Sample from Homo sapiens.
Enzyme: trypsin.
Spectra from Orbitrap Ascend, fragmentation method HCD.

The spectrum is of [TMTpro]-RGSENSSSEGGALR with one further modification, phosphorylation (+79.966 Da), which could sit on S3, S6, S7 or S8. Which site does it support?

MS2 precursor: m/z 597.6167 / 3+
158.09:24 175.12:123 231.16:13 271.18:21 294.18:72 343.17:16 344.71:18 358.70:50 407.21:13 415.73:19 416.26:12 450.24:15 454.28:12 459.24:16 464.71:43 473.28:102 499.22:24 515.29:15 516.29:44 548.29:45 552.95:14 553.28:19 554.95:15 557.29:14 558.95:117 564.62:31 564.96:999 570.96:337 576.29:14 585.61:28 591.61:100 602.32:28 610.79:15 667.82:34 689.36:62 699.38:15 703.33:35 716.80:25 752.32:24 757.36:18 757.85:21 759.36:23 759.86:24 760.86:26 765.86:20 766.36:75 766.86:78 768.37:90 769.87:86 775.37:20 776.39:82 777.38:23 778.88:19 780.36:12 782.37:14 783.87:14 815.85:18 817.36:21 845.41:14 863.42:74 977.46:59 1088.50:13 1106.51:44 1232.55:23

Modification site S3, peptide [TMTpro]-RGS[Phospho]ENSSSEGGALR. The site that agrees with y9+ at 863.42, y10+ at 977.46 and y11+ at 1106.51 is S3 and not S6. Compatible with y8+ at 776.39, y9+ at 863.42 and y10+ at 977.46: S3. Not compatible: S7. Supporting ion data: y7+ at 689.36, y8+ at 776.39 and y9+ at 863.42. Fit: S3, not S8.

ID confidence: 99%
Fragment assignments: 564.96 = parent-H3PO4+++ | 175.12 = y1+ | 473.28 = y5+ | 591.61 = parent-H2O+++ | 776.39 = y8+ | 863.42 = y9+ | 294.18 = b3-H3PO4++ | 689.36 = y7+ | 977.46 = y10+ | 358.70 = b4-H3PO4++ | 1106.51 = y11+ | 464.71 = b5++ | 703.33 = b12-H3PO4++ | 667.82 = b11-H3PO4++ | 602.32 = y6+ | 716.80 = b11++ | 158.09 = y1-NH3+ | 499.22 = b6-H2O++ | 752.32 = b12++ | 759.36 = y8-NH3+ | 1232.55 = y13-H3PO4+ | 271.18 = y2-NH3+ | 415.73 = b5-H3PO4++ | 343.17 = b3++ | 459.24 = b6-H3PO4++ | 610.79 = b9-H3PO4++ | 845.41 = y9-H2O+ | 1088.50 = y11-H2O+ | 231.16 = b1++ | 416.26 = y4+